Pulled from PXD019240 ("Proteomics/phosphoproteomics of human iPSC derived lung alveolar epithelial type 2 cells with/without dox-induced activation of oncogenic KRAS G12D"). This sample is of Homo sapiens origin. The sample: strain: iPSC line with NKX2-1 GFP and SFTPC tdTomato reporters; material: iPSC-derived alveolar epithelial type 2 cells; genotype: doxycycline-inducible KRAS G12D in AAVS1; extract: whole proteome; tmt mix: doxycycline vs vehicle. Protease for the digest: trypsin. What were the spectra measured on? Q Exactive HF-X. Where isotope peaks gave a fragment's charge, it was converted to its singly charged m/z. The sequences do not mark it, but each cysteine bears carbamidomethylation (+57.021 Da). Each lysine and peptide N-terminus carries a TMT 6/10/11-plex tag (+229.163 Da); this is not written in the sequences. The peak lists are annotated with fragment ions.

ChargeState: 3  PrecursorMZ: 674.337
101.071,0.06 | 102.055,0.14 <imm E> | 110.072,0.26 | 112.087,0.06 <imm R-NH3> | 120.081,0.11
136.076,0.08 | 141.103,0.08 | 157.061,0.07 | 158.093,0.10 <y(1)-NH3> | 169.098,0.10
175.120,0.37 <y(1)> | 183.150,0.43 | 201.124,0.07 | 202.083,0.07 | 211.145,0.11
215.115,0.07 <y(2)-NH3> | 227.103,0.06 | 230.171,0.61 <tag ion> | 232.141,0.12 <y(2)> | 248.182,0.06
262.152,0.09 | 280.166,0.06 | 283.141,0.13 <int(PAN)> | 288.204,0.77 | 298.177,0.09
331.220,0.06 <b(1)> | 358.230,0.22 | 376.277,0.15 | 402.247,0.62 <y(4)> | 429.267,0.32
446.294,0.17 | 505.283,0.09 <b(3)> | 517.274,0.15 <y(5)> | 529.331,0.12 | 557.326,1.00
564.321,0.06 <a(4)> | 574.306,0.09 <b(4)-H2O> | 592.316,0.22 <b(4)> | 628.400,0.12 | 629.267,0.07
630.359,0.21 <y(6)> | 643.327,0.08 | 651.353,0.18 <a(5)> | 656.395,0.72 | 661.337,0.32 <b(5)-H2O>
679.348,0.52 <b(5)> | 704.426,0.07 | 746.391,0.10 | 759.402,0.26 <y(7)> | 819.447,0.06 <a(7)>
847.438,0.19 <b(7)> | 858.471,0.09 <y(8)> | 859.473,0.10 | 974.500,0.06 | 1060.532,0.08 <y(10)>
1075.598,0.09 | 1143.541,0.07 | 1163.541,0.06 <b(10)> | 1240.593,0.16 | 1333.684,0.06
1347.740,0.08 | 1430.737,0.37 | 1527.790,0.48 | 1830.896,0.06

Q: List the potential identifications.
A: TSSSSPANSDVEIDGIGR
P(correct): 0.99

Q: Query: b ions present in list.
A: b1, b3, b4, b5, b7 and b10.

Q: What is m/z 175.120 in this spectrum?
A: The signal at m/z 175.120 is annotated y(1): the last residue (R), charge 1+.